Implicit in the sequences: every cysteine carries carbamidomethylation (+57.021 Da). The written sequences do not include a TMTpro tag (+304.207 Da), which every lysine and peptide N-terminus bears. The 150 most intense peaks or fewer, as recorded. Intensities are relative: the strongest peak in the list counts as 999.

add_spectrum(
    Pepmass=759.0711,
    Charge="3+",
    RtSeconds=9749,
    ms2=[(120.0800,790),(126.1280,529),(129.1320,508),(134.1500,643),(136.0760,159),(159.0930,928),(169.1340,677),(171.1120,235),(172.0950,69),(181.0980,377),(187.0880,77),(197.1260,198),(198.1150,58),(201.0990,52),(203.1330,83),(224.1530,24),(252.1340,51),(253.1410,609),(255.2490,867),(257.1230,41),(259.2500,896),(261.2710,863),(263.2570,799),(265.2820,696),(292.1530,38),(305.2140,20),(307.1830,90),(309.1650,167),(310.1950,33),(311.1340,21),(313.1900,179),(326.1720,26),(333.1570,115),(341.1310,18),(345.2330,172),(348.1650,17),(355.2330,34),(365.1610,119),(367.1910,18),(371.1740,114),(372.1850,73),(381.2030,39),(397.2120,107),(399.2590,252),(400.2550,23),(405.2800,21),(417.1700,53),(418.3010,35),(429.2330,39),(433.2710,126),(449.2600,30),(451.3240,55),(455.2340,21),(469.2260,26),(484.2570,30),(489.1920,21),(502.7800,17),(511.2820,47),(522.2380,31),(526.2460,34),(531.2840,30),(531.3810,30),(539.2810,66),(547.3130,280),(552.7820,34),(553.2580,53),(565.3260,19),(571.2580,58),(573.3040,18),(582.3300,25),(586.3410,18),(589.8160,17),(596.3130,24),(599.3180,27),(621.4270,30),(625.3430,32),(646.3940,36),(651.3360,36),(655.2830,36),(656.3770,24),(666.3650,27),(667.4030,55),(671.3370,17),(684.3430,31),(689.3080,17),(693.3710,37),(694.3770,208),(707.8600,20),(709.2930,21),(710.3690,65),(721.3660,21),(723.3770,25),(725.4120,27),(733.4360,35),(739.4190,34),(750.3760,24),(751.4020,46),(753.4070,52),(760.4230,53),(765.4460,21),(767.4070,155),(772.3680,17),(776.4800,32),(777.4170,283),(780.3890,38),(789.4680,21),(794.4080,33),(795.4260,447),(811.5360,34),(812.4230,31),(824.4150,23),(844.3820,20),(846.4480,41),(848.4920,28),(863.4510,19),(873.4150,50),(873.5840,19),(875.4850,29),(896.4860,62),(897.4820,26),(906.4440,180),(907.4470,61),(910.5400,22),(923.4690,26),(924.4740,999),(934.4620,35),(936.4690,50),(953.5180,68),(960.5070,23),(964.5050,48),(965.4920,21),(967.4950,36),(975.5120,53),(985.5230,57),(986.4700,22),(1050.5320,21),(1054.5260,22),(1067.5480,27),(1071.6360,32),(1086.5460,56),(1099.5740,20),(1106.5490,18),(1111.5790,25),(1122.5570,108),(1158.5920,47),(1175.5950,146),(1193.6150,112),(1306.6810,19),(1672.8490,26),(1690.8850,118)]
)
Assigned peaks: 399.2590 -> y(4) | 433.2710 -> b(1) +Q | 547.3130 -> b(2) +N | 694.3770 -> b(3) +F | 795.4260 -> b(4) +T | 924.4740 -> b(5) +E | 1122.5570 -> b(7) +PT | 1193.6150 -> b(8) +A | 1306.6810 -> b(9) +I | 1690.8850 -> b(13) | 824.4150 -> y(8)-NH3 | 777.4170 -> b(4)-H2O | 906.4440 -> b(5)-H2O | 1175.5950 -> b(8)-H2O | 1672.8490 -> b(13)-H2O | 405.2800 -> a(1) | 753.4070 -> p-NH3³⁺ | 257.1230 -> int AQG | 511.2820 -> int PTAIQ | 120.0800 -> immonium F | 159.0930 -> immonium W | 305.2140 -> whole tag | 126.1280 -> reporter | 129.1320 -> reporter | 134.1500 -> reporter | 907.4470 -> b(5)-H2O iso1
Candidate peptides:
* QNFTEPTAIQAQGWPVAL - near certain
Modified residues: only the fixed ones
Chemical formula: C98[13C]7H160N24[15N]2O30
Mass error: -2.4 ppm
Share of listed intensity explained: 38%
Cleavages seen: 10 of 17
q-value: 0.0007
Protein: Probable ATP-dependent RNA helicase DDX5 (Ddx5, G3HCT4)
Protein positions: 112-129
Taxon: Cricetulus griseus
Specificity: one end was not made by the enzyme
Order not shown by the fragments: P6-T7, Q10-G13, P15-L18

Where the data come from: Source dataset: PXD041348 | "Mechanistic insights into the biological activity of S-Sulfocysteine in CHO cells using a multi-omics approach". Sample origin: Cricetulus griseus. Sample conditions: run type: fraction series; strain: CHO-K1 GS; material: cells; extract: tryptic peptides, high pH reversed-phase fraction; fraction: fraction 3. Protease: trypsin. Data acquired on timsTOF Pro.